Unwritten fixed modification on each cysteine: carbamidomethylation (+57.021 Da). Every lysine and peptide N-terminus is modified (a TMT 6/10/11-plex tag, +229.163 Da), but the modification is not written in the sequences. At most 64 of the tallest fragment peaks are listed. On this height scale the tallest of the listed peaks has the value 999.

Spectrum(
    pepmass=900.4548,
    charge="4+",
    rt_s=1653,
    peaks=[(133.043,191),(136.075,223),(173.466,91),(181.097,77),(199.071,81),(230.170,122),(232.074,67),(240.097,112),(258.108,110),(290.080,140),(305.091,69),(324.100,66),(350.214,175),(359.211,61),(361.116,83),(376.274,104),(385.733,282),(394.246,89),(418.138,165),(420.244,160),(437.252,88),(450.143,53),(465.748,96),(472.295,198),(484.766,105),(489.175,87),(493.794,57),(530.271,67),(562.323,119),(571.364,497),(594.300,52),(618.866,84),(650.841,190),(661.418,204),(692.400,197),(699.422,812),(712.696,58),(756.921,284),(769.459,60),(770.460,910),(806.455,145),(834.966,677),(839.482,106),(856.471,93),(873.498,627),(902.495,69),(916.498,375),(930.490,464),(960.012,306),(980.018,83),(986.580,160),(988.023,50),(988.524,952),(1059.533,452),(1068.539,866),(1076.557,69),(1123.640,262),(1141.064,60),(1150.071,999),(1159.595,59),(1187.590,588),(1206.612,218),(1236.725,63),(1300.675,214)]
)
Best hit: EIVQACEQIYCGSYGVEFIHIPDREK
Chance of being right: 99%
Modified residues: only the fixed ones; Molecular formula: C154[13C]8H250N38[15N]2O48S2; Error: -2.8 ppm; From protein: 2-oxoglutarate dehydrogenase, mitochondrial (CTHT_0001270, G0RZ09); Protein's organism: Chaetomium thermophilum
Interpreted peaks: 133.043 Imm-C(cam), 136.075 Imm-Y, 230.170 intact tag, 232.074 int. AC, 240.097 int. EQ-H2O, 258.108 int. EQ, 290.080 int. CE, 305.091 int. CGS, 324.100 int. YC, 359.211 b1, 361.116 int. ACE, 376.274 y1, 418.138 int. CEQ, 437.252 y5²⁺, 472.295 b2, 489.175 int. QACE, 493.794 y6²⁺, 562.323 y7²⁺, 571.364 b3, 618.866 y8²⁺, 661.418 y3, 692.400 y9²⁺, 699.422 b4, 712.696 y16³⁺, 756.921 y10²⁺, 770.460 b5, 806.455 y11²⁺, 834.966 y12²⁺, 856.471 y5-NH3, 873.498 y5, 902.495 a6, 916.498 y13²⁺, 930.490 b6, 960.012 y14²⁺, 980.018 y15-NH3²⁺, 986.580 y6, 988.524 y15²⁺, 1059.533 b7, 1068.539 y16²⁺, 1123.640 y7, 1141.064 y17-H2O²⁺, 1150.071 y17²⁺, 1159.595 a8, 1187.590 b8, 1206.612 y18²⁺, 1236.725 y8, 1300.675 b9

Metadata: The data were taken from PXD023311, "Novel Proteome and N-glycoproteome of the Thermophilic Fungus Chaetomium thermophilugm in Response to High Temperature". The analysed material came from Thermochaetoides thermophila. The sample: strain: CGMCC 3.17990; material: mycelium; medium: CCM medium; time: 3 days growth; temperature: 30, 50 and 55 °C mixed in one TMT set; fraction: 1. Proteolysis: trypsin. Tandem mass spectra were obtained on Q Exactive Plus by means of HCD fragmentation.